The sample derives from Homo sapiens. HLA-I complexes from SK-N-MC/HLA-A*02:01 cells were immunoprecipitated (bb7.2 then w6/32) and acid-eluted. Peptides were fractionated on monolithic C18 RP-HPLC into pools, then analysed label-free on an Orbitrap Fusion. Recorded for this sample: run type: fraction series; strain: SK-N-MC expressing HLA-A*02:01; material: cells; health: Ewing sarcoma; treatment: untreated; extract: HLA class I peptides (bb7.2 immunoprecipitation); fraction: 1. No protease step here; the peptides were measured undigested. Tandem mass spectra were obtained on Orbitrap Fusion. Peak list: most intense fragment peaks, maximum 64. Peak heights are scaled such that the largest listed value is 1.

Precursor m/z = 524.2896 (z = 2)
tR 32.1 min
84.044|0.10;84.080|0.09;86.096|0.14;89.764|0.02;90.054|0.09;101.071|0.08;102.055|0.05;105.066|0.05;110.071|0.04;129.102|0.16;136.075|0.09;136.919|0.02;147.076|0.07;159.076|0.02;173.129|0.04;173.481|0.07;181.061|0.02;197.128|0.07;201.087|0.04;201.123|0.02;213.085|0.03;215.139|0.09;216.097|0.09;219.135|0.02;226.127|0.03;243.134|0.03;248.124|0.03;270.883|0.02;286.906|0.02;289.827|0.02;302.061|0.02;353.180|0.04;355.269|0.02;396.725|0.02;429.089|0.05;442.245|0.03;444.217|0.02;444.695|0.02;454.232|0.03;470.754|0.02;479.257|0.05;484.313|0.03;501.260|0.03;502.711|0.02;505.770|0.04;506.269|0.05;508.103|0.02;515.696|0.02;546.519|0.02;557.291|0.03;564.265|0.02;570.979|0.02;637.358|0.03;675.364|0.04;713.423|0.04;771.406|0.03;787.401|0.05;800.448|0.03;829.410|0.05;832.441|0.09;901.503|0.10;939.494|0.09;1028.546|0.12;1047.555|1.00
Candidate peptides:
* KLLETQSTGA (99%)
Precursor mass error: +3.7 ppm
Source protein: Voltage-dependent T-type calcium channel subunit alpha-1G (CACNA1G, O43497)
Taxon: Homo sapiens
Residues whose order the peaks leave open: K1-L3, T5-Q6
Ion assignments:
ion	m/z
y1 +A	90.054
y2 +G	147.076
y3 +T	248.124
y6 +TQS	564.265
b3 +KLL	355.269
b4 +E	484.313
b6 +TQ	713.423
b7 +S	800.448
b8 +T	901.503
b8-H2O^2+	442.245
b9-H2O^2+	470.754
imm E-H2O	84.044
imm K-NH3	84.080
imm L/I	86.096
imm Q	101.071
imm E	102.055